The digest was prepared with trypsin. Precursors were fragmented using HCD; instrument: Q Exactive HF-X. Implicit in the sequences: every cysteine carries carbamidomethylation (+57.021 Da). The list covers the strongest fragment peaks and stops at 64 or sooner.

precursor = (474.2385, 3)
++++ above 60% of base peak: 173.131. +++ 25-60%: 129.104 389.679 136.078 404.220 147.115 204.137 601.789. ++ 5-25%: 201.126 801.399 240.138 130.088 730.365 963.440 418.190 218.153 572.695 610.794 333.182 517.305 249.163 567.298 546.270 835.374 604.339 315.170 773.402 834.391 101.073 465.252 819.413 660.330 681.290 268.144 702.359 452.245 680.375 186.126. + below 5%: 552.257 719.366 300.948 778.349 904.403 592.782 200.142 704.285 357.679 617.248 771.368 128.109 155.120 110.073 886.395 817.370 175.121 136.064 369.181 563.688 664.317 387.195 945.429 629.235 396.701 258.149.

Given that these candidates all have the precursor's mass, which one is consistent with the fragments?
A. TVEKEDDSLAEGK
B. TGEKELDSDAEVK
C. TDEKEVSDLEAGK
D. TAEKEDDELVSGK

A, that is, TVEKEDDSLAEGK. Totals of matched b and y ions: 15 for A, 4 for B, 7 for C and 3 for D.

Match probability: 0.99
Assignments:
- 129.104: y1-H2O
- 130.088: y1-NH3
- 147.115: y1
- 173.131: a2
- 186.126: y2-H2O
- 201.126: b2
- 204.137: y2
- 240.138: internal-EK-H2O
- 258.149: internal-EK
- 315.170: y3-H2O
- 333.182: y3
- 387.195: y4-NH3
- 404.220: y4
- 517.305: y5
- 546.270: y10(2+)
- 601.789: y11-H2O(2+)
- 604.339: y6
- 610.794: y11(2+)
- 660.330: y12(2+)
- 719.366: y7
- 817.370: b7
- 834.391: y8
- 886.395: b8-H2O
- 904.403: b8
- 945.429: y9-H2O
- 963.440: y9